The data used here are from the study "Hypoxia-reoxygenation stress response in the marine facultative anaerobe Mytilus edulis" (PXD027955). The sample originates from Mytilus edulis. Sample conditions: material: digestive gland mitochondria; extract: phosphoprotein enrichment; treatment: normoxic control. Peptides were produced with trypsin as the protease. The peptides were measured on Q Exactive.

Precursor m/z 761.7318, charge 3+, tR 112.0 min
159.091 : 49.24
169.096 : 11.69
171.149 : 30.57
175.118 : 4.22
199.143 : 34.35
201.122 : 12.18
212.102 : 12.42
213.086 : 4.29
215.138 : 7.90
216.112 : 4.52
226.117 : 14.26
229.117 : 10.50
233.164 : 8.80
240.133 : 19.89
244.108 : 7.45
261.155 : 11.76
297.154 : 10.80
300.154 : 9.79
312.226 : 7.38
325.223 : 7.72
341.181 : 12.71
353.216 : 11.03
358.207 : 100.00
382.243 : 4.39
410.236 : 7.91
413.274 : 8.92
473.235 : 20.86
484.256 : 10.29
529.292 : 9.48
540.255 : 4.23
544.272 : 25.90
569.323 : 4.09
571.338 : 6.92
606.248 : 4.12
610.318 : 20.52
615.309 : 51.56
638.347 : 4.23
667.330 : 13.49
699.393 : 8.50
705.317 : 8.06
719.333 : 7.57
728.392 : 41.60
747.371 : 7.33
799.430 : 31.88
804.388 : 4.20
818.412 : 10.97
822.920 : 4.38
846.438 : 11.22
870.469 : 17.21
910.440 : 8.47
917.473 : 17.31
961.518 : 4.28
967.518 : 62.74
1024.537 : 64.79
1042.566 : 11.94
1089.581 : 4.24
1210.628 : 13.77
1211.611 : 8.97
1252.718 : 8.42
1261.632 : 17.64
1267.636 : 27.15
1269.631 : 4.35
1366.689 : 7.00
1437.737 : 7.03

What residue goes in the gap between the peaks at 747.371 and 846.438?
Observed difference: 99.067. Matching residue: valine (V). Residue mass: 99.068.

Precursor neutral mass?
With 1.00728 as the proton mass, (m/z − 1.00728) × 3 = 2282.174 Da.

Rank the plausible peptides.
VVITSSC[Carbamidomethyl]VAVGWGPAALAADPNK (prob. 0.99)

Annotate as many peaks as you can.
159.091 = W immonium | 169.096 = int. PA | 171.149 = a2 | 199.143 = b2 | 212.102 = int. PN | 213.086 = int. DP | 215.138 = int. IT | 216.112 = int. GW-CO | 226.117 = int. GPA | 240.133 = int. PAA | 244.108 = int. GW | 261.155 = y2 | 297.154 = int. GPAA | 312.226 = b3 | 341.181 = y3-NH3 | 353.216 = int. PAAL | 358.207 = y3 | 413.274 = b4 | 473.235 = y4 | 484.256 = y10++ | 544.272 = y5 | 569.323 = b6-H2O | 615.309 = y6 | 728.392 = y7 | 747.371 = b7 | 799.430 = y8 | 846.438 = b8 | 870.469 = y9 | 917.473 = b9 | 967.518 = y10 | 1024.537 = y11 | 1210.628 = y12 | 1267.636 = y13 | 1366.689 = y14 | 1437.737 = y15

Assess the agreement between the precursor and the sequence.
The calculated m/z equals 761.7316; accordingly, the error equals +0.3 ppm.

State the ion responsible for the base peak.
The m/z 358.207 peak is y3, meaning the last 3 residues (PNK), charge 1+.

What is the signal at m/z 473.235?
Identity of m/z 473.235: y4 - the last 4 residues (DPNK), charge 1+.

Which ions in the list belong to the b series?
b2, b3, b4, b7, b8 and b9.